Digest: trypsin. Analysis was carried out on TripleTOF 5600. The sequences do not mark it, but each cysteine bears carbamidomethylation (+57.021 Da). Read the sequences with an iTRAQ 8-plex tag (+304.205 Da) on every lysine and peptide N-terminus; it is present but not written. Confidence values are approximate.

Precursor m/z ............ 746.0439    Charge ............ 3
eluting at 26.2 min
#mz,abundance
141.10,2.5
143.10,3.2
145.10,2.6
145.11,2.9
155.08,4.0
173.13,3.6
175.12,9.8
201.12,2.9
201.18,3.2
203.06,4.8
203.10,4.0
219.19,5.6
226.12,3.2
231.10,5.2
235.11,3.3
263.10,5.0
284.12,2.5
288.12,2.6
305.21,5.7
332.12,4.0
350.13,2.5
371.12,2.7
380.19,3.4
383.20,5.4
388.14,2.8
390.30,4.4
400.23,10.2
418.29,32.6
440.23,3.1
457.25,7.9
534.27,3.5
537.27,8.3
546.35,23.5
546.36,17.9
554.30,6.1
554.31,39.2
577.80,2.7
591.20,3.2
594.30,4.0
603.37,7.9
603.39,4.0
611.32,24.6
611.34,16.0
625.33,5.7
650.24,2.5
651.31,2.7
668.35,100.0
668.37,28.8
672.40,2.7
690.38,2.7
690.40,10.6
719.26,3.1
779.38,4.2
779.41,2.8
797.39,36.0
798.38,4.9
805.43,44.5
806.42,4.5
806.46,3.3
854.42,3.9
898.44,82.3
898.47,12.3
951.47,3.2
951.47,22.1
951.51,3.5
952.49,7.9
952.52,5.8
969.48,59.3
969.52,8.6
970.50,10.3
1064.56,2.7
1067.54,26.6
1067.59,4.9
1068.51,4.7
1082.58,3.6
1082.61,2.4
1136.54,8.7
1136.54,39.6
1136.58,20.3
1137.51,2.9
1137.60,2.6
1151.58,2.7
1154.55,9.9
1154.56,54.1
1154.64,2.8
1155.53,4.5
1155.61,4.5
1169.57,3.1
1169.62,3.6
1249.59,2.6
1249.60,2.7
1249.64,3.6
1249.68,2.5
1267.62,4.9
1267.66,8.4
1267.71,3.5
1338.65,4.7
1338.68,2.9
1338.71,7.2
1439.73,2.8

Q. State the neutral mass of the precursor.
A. First m/z − 1.00728, then × 3: 2235.110 Da.

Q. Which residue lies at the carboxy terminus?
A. R, that is, arginine.

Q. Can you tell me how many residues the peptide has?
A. It contains 19 residues.

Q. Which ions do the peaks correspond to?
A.
175.12	y1 +R
400.23	y3 +PQ
457.25	y4 +G
554.31	y5 +P
611.32	y6 +G
668.35	y7 +G
797.39	y8 +E
898.44	y9 +T
969.48	y10 +A
1082.58	y11 +L
418.29	b1 +L
546.36	b2 +Q
603.37	b3 +G
690.40	b4 +S
805.43	b5 +D
952.49	b6 +F
1067.54	b7 +D
1154.56	b8 +S
1267.66	b9 +L
1338.68	b10 +A
1439.73	b11 +T
383.20	y3-NH3
440.23	y4-NH3
537.27	y5-NH3
594.30	y6-NH3
651.31	y7-NH3
779.38	y8-H2O
951.47	y10-H2O
1064.56	y11-H2O
1151.58	y12-H2O
672.40	b4-H2O
1136.54	b8-H2O
1249.64	b9-H2O
390.30	a1
203.06	internal-SD
203.10	internal-TE-CO
226.12	internal-PQ
231.10	internal-TE
288.12	internal-TEG
332.12	internal-SDF-H2O
350.13	internal-SDF
388.14	internal-QGSD

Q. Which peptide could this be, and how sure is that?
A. LQGSDFDSLATEGGPGPQR
How sure: 0.99

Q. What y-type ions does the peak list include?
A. y1, y3, y4, y5, y6, y7, y8, y9, y10 and y11.

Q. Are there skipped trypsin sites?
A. It has none.

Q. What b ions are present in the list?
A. b1, b2, b3, b4, b5, b6, b7, b8, b9, b10 and b11.